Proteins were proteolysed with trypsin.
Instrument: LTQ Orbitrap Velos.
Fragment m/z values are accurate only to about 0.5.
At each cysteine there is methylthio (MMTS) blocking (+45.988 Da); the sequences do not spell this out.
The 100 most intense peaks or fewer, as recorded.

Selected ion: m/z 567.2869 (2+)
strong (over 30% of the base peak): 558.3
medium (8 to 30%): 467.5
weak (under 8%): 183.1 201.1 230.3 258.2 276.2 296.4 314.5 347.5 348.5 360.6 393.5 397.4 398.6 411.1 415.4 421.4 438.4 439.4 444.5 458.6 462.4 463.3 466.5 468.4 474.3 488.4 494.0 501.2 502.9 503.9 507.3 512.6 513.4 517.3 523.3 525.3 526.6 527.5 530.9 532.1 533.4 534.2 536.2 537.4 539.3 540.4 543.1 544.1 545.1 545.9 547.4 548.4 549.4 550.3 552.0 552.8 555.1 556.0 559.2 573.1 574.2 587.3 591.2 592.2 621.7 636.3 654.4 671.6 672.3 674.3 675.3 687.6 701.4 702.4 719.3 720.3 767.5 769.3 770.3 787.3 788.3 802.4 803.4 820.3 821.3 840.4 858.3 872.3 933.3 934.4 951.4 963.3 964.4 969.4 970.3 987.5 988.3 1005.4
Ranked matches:
1) EALTKEDAEK (99%)
Formula: C47H80N12O20
Error: -1.7 ppm
Backbone bonds with an ion: 7 of 9
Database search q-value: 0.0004
Neutral mass: 1132.559 Da
Interpreted peaks: 462.4 is y4; 591.2 is y5; 719.3 is y6; 820.3 is y7; 467.5 is y8++; 502.9 is y9++; 787.3 is b7; 769.3 is b7-H2O; 558.3 is parent-H2O++; 463.3 is y4 isotope; 592.2 is y5 isotope; 720.3 is y6 isotope; 770.3 is b7-H2O isotope; 788.3 is b7 isotope; 821.3 is y7 isotope